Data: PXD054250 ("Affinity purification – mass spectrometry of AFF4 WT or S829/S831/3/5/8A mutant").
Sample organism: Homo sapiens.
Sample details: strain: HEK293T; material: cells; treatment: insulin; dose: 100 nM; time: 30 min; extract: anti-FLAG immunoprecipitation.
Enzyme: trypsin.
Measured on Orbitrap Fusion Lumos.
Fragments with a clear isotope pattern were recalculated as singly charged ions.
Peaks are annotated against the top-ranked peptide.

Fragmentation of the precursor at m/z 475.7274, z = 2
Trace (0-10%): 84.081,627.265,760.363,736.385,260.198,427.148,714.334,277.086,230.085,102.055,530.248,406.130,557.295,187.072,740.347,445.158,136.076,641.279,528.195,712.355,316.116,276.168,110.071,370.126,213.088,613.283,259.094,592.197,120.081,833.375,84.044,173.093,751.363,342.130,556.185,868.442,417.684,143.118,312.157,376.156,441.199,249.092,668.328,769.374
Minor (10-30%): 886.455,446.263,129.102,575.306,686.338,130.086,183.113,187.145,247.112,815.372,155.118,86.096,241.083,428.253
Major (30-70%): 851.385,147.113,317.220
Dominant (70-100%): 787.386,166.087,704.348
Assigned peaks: 147.113: y1, 260.198: y2, 317.220: y3, 446.263: y4, 575.306: y5, 704.348: y6, 851.385: y7, 247.112: b2, 376.156: b3, 129.102: y1-H2O, 130.086: y1-NH3, 428.253: y4-H2O, 557.295: y5-H2O, 686.338: y6-H2O, 787.386: y7-CH4SO, 833.375: y7-H2O, 417.684: y7-NH3 2+, 183.113: b2-CH4SO, 312.157: b3-CH4SO, 441.199: b4-CH4SO, 627.265: b6-CH4SO, 740.347: b7-CH4SO, 187.072: int(EG), 241.083: int(EE-H2O), 249.092: int(M(ox)E-CO), 259.094: int(EE), 277.086: int(M(ox)E), 316.116: int(EEG), 406.130: int(M(ox)EE), 445.158: int(EEEG), 84.044: imm. E-H2O, 84.081: imm. K-NH3, 86.096: imm. L/I, 102.055: imm. E
Call: VM(ox)EEEGLK 99%
Molecular formula: C39H67N9O16S | Monoisotopic mass: 949.4426 Da | Mass error: -2.5 ppm | Explained intensity: 68% | Backbone bonds with an ion: 7 of 7 | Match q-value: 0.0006 | Measured neutral mass: 949.440 Da | Order taken from the database: none